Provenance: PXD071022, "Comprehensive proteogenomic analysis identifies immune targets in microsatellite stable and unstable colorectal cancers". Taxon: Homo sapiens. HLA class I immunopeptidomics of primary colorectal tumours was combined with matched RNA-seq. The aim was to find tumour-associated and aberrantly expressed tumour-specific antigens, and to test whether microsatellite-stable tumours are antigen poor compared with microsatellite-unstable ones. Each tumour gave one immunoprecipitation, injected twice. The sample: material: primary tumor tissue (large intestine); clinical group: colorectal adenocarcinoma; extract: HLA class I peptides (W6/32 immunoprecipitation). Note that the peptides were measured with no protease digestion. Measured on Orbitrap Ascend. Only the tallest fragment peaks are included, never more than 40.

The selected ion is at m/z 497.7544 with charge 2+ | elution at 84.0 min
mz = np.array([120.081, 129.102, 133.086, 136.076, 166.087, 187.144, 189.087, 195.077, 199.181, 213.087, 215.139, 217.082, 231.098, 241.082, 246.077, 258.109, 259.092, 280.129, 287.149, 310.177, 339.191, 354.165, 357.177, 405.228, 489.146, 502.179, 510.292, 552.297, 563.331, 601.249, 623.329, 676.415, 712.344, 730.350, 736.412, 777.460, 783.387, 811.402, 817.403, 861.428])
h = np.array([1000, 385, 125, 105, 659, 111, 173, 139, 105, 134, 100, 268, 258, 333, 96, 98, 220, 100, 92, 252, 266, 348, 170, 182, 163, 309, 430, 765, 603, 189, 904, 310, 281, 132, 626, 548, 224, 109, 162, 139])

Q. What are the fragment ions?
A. 120.081 (F immonium), 231.098 (a2+), 241.082 (b2-H2O+), 259.092 (b2+), 354.165 (b3-H2O+), 405.228 (y3+), 552.297 (y4+), 623.329 (y5+), 736.412 (y6+)

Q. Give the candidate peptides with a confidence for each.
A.
1) EELAFRVM - 0.98

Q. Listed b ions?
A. b2.

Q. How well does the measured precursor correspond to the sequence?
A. Theoretical m/z = 497.7550, thus error = -1.1 ppm.